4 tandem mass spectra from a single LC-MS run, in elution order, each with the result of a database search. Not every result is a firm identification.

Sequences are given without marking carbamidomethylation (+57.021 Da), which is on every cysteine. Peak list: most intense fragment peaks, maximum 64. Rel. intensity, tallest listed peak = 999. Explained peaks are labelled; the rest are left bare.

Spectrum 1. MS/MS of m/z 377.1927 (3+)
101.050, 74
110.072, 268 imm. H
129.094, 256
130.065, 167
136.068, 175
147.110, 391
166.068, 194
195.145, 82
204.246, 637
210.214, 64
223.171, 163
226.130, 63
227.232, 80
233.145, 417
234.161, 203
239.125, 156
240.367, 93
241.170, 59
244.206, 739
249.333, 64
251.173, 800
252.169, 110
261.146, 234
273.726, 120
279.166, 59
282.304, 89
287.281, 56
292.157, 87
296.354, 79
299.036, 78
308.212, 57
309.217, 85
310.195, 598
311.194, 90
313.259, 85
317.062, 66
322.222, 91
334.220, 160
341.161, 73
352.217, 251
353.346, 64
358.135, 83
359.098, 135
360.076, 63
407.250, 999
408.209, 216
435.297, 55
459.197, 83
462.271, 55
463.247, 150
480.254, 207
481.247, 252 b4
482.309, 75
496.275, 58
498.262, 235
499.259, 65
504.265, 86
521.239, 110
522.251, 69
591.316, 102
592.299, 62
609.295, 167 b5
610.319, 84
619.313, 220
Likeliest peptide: IHTEQNPYK, 0.75

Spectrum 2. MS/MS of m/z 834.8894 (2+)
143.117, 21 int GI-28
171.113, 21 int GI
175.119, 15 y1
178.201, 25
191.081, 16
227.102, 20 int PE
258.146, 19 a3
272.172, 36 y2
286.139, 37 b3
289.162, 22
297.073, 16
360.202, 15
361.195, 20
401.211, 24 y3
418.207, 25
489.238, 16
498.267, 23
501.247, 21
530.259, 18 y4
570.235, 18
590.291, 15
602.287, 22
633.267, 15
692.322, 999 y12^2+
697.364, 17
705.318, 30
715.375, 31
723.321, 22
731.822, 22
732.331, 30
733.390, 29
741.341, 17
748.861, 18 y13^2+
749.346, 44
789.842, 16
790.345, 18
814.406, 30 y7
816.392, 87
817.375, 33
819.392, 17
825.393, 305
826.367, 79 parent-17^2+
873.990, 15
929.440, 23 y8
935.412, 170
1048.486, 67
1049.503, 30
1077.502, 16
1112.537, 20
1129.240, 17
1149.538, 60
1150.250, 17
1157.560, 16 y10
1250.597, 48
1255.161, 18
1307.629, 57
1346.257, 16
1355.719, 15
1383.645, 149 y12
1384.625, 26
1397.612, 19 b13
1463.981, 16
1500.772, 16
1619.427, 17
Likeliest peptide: DGIPEDLDGNLEEPR, 0.99
Precursor error: +0.2 ppm

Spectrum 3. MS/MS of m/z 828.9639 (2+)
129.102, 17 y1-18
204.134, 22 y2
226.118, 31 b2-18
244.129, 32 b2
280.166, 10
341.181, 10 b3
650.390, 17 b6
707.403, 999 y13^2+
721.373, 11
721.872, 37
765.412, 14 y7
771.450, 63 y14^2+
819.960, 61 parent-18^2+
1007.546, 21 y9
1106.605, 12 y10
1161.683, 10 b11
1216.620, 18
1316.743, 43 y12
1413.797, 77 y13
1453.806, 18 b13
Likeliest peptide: DKPPLVELGVLYEGK, 0.99
Precursor error: -0.1 ppm

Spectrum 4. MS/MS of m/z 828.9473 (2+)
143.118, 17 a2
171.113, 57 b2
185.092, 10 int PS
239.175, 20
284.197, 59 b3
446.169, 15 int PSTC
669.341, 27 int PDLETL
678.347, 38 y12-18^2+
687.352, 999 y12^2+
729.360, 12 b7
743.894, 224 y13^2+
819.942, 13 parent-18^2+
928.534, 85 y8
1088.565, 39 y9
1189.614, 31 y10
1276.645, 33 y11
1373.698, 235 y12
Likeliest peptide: GILPSTCPDLETLLK, 0.90
Precursor error: -0.2 ppm

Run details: Sample conditions: run type: standard. Fragmentation | HCD. Material: synthetic peptides.